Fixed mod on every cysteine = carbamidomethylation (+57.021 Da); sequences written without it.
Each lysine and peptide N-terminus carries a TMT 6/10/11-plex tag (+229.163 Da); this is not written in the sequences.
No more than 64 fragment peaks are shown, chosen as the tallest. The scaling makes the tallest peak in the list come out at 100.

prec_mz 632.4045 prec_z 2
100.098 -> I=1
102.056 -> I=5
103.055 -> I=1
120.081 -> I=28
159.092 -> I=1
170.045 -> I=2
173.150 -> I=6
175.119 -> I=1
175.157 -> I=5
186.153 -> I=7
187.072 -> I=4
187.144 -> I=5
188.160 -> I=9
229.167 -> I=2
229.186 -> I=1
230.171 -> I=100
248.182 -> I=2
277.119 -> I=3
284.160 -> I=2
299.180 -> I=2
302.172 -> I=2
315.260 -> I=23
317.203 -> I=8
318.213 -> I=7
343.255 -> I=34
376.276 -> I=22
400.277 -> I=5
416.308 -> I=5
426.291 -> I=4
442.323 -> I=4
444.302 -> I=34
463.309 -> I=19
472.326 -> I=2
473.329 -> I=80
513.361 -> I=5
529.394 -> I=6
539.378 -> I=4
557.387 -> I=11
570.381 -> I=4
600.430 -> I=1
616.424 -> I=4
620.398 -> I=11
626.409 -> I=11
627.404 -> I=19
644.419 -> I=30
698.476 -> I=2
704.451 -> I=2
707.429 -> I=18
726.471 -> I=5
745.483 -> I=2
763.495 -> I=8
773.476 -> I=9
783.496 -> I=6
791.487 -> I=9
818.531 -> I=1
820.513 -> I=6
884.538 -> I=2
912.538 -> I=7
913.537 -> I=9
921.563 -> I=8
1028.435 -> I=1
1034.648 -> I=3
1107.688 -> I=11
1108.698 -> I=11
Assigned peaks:
- y1 +K, 376.28
- y2 +P, 473.33
- y3 +F, 620.40
- y4 +S, 707.43
- y5 +I, 820.51
- y6 +T, 921.56
- b1 +L, 343.26
- b2 +T, 444.30
- b3 +I, 557.39
- b4 +S, 644.42
- b5 +F, 791.49
- b2-H2O, 426.29
- b3-H2O, 539.38
- b4-H2O, 626.41
- b5-H2O, 773.48
- a1, 315.26
- a2, 416.31
- a3, 529.39
- a4, 616.42
- a5, 763.50
- TIS-H2O internal, 284.16
- TIS internal, 302.17
- Imm-F, 120.08
- intact tag, 230.17
Peptide call: LTISFPK
Chance of being right: 0.99
Modified residues: only the fixed ones
Elemental formula: C55[13C]8H104N10[15N]2O14
Calculated monoisotopic mass: 1262.8004 Da
Explained intensity: 71%
Neutral mass: 1262.794 Da

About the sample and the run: Organism(s): Danio rerio. Recorded for this sample: material: liver; time: 21 days exposure. enzyme=trypsin. Instrument = Q Exactive.